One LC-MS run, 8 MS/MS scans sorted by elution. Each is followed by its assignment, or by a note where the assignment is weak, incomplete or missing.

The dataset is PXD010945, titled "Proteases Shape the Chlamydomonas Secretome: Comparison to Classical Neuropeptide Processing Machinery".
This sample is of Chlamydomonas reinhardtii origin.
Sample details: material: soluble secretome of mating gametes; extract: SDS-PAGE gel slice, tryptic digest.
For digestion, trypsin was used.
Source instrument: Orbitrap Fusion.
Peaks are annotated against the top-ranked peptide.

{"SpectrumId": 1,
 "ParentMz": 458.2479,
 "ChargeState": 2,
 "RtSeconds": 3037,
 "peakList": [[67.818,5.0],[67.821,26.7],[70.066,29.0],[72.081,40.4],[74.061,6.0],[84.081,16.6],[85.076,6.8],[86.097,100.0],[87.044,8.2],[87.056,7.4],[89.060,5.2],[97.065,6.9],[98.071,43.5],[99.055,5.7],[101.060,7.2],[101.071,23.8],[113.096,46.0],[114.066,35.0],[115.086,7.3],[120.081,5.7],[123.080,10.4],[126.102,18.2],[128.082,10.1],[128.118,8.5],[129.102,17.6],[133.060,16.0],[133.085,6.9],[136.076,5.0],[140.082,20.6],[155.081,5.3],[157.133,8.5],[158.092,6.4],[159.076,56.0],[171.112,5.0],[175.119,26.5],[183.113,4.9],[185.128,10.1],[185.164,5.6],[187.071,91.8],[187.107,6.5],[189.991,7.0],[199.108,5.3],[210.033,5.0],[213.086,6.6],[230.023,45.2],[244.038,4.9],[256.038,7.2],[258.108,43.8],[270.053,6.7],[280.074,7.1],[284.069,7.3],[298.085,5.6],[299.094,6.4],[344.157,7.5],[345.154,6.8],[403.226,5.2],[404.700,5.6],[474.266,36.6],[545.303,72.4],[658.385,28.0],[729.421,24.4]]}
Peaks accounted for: 72.081 imm V, 86.097 imm L/I, 157.133 internal-AL-CO, 158.092 y1-NH3, 159.076 a2, 171.112 internal-AV, 175.119 y1, 185.128 internal-AL, 187.071 b2, 258.108 b3, 403.226 y3, 474.266 y4, 545.303 y5, 658.385 y6, 729.421 y7
Candidates:
1. DAALAAVER 99%
Error: -1.0 ppm | Cleavages seen: 6 of 8 | Protein: Dihydroxyacetone kinase (CHLRE_13g607450v5, A0A2K3D1K8) | Order not shown by the fragments: D1-A2, V7-E8

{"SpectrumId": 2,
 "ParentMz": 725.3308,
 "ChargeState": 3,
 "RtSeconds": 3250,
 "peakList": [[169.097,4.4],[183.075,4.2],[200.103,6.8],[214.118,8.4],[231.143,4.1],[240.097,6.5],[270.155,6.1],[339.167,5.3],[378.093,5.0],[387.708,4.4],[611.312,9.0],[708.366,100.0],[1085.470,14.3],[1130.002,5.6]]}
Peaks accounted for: 200.103 internal-AQ, 214.118 b3, 611.312 y5, 708.366 y6, 1085.470 y9
Candidates:
1. AAAQSGNAATFVDM[Oxidation]DPPEHTK 60%

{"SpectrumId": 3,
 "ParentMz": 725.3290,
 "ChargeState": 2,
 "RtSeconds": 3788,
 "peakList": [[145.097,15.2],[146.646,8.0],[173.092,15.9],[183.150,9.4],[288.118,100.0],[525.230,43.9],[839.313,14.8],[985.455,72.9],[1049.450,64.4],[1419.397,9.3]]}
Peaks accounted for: 145.097 a2, 173.092 b2, 288.118 b3, 525.230 y9²⁺, 839.313 y7, 985.455 y9-CH4SO, 1049.450 y9
Candidates:
1. TADLPLDM[Oxidation]SEADR 90%
Error: -1.3 ppm | Cleavages seen: 4 of 12 | Protein: Amidohydrolase-related domain-containing protein (CHLRE_16g679150v5, A8J3T4) | Order not shown by the fragments: T1-A2, P5-L6, D7-R13

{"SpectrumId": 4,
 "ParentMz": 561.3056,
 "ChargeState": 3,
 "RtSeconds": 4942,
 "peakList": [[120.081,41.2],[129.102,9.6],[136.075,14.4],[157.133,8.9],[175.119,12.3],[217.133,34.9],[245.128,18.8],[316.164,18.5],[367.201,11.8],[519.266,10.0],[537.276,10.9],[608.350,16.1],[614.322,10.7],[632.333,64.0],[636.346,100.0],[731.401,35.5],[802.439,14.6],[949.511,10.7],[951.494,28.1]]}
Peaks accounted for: 120.081 imm F, 175.119 y1, 217.133 internal-PF-CO, 245.128 internal-PF, 316.164 internal-PFA, 367.201 b8²⁺, 519.266 b6-H2O, 537.276 b6, 608.350 a7, 614.322 y6-H2O, 632.333 y6, 636.346 b7, 731.401 y7, 802.439 y8, 949.511 y9, 951.494 b10
Candidates:
1. HLAASGVPFAVATSTPR 90%
Error: +0.1 ppm | Cleavages seen: 7 of 16 | Protein: riboflavin kinase (CHLRE_06g311600v5, A8IM09) | Order not shown by the fragments: H1-G6, A12-P16

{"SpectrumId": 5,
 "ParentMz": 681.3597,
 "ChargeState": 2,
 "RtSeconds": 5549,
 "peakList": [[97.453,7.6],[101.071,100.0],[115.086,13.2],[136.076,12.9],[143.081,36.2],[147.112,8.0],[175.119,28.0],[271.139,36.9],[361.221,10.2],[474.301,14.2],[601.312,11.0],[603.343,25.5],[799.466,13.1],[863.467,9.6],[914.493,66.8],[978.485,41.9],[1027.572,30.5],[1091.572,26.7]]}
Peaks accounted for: 101.071 imm Q, 115.086 a2, 143.081 b2, 175.119 y1, 271.139 b3, 361.221 y3, 474.301 y4, 601.312 y10-H2O²⁺, 603.343 y5, 799.466 y7-CH4SO, 863.467 y7, 914.493 y8-CH4SO, 978.485 y8, 1027.572 y9-CH4SO, 1091.572 y9
Candidates:
1. AAQIDLM[Oxidation]ELSVR 99%
Error: +2.1 ppm | Cleavages seen: 8 of 11 | Protein: ATP-grasp domain-containing protein (CHLRE_13g582800v5, A0A2K3D0I5) | Order not shown by the fragments: L6-M7, S10-V11

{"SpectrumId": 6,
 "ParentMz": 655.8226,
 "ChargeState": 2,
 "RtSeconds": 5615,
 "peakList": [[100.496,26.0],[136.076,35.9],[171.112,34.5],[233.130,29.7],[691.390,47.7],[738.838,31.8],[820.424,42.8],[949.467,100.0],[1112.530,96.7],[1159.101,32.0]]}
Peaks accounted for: 136.076 imm Y, 171.112 a2, 691.390 y7, 820.424 y8, 949.467 y9, 1112.530 y10
Candidates:
1. TPYEEFAGAIGR 90%
Error: +0.3 ppm | Cleavages seen: 4 of 11 | Protein: Uncharacterized protein (CHLRE_04g221250v5, A0A2K3DU99) | Order not shown by the fragments: T1-P2, F6-R12

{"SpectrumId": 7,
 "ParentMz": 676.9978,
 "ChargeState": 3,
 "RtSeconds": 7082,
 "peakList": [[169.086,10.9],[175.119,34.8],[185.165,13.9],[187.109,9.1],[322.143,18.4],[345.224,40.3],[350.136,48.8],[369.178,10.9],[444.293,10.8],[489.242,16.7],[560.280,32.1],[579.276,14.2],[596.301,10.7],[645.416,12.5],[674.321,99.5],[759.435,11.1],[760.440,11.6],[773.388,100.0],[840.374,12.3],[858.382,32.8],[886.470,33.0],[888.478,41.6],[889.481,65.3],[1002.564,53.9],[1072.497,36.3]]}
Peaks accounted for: 175.119 y1, 489.242 y4, 560.280 y5, 596.301 b6-H2O, 674.321 y6, 773.388 y7, 840.374 b8-H2O, 858.382 b8, 886.470 y8
Candidates:
1. QGDITVEDVDAIVNAANER 90%
Error: -2.2 ppm | Cleavages seen: 7 of 18 | Protein: Macro domain-containing protein (CHLRE_07g336850v5, A0A2K3DK97) | Order not shown by the fragments: Q1-D8, V9-A11, A16-E18

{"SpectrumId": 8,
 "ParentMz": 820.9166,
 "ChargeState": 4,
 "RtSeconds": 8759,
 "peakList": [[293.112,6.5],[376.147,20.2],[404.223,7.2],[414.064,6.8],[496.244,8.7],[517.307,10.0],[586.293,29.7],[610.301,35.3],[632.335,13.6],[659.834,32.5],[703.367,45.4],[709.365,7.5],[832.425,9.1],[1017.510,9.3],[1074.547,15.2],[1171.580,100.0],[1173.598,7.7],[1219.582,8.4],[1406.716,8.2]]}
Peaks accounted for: 293.112 internal-YE, 404.223 y4, 517.307 y5, 586.293 y11²⁺, 632.335 y6, 703.367 y7, 1017.510 y9, 1171.580 y11
Candidates:
1. SVPADLHTLENVEVVYETLPGWQADISAAR 60%